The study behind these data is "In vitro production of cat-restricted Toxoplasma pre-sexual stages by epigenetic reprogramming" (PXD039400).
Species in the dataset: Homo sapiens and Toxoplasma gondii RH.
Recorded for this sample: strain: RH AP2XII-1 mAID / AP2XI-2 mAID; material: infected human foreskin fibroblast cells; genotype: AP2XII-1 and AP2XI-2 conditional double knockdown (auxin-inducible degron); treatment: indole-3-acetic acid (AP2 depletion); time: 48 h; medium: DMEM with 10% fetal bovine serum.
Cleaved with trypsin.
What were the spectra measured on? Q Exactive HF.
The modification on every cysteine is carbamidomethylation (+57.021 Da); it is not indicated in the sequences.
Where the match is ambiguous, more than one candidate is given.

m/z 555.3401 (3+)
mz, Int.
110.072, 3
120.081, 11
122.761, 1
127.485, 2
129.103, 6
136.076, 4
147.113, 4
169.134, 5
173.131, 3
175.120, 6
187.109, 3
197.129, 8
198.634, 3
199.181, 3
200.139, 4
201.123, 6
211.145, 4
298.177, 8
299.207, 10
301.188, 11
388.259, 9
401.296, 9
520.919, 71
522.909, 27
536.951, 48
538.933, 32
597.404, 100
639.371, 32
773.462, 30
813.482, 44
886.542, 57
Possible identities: {"TPVVLELVTDPVILR": "90%"}
Formula: C77H134N18O22
Mass error: +3.9 ppm
Backbone bonds with an ion: 5 of 14
Organism: Toxoplasma gondii
Order taken from the database: T1-V3, V4-E6, L7-V8, T9-D10, P11-L14
Peaks accounted for: int PV-CO at 169.134, y1+ at 175.120, int PV at 197.129, int VT at 201.123, b3+ at 298.177, y5++ at 299.207, y5+ at 597.404, b6+ at 639.371, y14-NH3++ at 773.462, y7+ at 813.482